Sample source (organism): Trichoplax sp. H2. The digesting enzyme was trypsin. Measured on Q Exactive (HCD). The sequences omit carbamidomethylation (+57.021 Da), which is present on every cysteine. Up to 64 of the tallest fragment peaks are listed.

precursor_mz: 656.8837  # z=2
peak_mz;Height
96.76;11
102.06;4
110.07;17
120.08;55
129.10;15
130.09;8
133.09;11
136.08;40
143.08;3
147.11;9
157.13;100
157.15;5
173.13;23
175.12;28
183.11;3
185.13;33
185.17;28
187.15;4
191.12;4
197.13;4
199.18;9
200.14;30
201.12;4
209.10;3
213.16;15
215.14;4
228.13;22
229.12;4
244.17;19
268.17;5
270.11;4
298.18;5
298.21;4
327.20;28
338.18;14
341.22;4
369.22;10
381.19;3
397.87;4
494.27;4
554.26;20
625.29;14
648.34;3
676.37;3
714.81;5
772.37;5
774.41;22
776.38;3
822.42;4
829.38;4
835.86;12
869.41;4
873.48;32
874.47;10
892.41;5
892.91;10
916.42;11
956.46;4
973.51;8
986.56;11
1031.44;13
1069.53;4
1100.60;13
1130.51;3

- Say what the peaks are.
  175.12 -> y1, 774.41 -> y6, 873.48 -> y7, 986.56 -> y8, 1100.60 -> y9, 213.16 -> b2, 327.20 -> b3, 185.17 -> a2, 341.22 -> internal LNI, 102.06 -> Imm-E

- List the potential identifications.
  1) VLNIVQEQITR (prob. 99%)

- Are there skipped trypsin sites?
  Missed cleavages: none.

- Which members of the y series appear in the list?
  y1, y6, y7, y8 and y9.